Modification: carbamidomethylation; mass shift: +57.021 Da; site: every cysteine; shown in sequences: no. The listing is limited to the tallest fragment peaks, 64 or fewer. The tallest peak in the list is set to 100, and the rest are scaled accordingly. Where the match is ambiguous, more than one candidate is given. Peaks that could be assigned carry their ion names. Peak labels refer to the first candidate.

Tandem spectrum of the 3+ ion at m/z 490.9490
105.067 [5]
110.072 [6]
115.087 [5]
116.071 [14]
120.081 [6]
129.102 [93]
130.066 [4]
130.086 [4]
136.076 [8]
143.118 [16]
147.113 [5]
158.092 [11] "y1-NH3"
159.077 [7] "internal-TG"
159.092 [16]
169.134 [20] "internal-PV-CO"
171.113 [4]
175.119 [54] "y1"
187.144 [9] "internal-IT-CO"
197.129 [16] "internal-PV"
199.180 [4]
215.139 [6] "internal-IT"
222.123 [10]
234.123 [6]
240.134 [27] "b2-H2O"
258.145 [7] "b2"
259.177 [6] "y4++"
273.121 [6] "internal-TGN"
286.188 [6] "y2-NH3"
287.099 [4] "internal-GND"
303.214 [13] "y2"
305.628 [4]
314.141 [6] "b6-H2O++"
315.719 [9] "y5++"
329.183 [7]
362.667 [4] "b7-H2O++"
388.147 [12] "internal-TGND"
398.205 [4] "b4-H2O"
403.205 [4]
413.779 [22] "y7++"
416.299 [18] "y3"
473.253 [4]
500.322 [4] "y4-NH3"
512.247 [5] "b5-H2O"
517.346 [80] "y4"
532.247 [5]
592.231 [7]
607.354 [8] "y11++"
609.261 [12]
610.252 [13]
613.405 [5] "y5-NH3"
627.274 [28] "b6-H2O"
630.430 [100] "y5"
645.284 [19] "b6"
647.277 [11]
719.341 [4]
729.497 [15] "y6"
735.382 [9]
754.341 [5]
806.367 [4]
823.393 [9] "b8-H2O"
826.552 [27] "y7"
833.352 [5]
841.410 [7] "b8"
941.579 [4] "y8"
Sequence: EKTGNDPVITLKR, probability 99%
Mods: none | Calculated mass: 1469.8202 Da | Precursor mass error: +3.4 ppm | Explained intensity: 66% | Cleavages seen: 9 of 12 | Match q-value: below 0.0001 | Measured neutral mass: 1469.825 Da

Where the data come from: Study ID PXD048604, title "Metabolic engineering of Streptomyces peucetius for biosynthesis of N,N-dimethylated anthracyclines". This one is from Streptomyces peucetius subsp. caesius. The industrial Streptomyces peucetius strain G001 was engineered with aclarubicin and rhodomycin pathway genes and a dnrS deletion to produce N,N-dimethylated anthracyclines. Label-free quantitative proteomics of the engineered strain MAG304, grown in E1 medium and harvested after 2, 3 or 4 days, was used to check whether the P450 DoxA is abundant enough. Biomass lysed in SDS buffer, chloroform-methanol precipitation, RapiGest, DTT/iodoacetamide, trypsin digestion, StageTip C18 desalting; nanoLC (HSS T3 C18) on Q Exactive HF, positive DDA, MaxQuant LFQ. Protein digestion was performed with trypsin. Setup: Q Exactive HF, HCD.